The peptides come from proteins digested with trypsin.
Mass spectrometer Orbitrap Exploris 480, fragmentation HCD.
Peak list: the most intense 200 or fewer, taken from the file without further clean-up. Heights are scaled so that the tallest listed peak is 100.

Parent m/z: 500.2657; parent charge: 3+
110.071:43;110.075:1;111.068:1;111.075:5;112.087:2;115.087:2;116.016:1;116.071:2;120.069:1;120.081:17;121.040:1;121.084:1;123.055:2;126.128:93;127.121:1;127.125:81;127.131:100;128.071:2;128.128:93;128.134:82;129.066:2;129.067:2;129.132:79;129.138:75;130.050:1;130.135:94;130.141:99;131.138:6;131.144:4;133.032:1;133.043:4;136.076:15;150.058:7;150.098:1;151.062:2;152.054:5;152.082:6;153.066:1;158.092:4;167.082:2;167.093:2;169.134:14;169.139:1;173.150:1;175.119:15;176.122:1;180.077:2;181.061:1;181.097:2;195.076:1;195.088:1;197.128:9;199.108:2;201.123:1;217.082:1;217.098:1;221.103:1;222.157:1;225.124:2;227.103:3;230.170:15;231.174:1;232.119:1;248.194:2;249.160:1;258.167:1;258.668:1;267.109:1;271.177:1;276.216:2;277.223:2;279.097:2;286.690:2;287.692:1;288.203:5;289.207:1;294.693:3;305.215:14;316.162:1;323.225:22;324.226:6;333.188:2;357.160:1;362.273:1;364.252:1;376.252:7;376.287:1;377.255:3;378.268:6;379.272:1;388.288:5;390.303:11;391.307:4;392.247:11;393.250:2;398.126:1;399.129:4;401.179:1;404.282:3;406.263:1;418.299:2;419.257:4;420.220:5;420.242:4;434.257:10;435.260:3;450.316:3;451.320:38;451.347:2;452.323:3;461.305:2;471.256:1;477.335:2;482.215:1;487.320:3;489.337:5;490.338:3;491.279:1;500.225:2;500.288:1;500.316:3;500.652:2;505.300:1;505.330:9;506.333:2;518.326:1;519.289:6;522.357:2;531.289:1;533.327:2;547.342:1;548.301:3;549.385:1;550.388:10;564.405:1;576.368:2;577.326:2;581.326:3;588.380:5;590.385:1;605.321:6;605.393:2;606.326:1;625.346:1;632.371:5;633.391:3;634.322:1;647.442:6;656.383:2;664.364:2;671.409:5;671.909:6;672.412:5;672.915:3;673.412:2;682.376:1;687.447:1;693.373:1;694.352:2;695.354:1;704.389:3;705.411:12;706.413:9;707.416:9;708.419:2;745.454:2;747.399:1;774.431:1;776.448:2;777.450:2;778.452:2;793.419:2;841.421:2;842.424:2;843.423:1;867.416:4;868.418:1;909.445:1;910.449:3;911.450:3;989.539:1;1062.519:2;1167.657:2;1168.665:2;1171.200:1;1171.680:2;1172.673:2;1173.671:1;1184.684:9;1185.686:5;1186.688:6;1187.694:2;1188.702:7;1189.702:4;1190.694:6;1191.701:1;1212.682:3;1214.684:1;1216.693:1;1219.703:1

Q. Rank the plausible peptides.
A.
- [+304.2071]-EGNFDIVSGTR (prob. 99%)

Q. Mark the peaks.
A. 175.119 = y1, 333.188 = y3, 420.220 = y4, 519.289 = y5, 632.371 = y6, 747.399 = y7, 434.257 = b1, 491.279 = b2, 605.321 = b3, 867.416 = b5, 158.092 = y1-NH3, 316.162 = y3-NH3, 406.263 = a1, 577.326 = a3, 112.087 = imm. R-NH3, 120.081 = imm. F, 305.215 = cleaved tag, 126.128 = tag reporter, 127.121 = tag reporter, 127.125 = tag reporter, 127.131 = tag reporter, 128.128 = tag reporter, 128.134 = tag reporter, 129.132 = tag reporter, 129.138 = tag reporter, 130.135 = tag reporter, 130.141 = tag reporter, 131.138 = tag reporter, 131.144 = tag reporter, 121.084 = imm. F isotope, 176.122 = y1 isotope, 435.260 = b1 isotope, 606.326 = b3 isotope, 868.418 = b5 isotope

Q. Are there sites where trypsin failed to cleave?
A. None present.

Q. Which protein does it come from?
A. Dolichol-phosphate mannosyltransferase subunit 1 (DPM1, O60762), residues 137 to 147.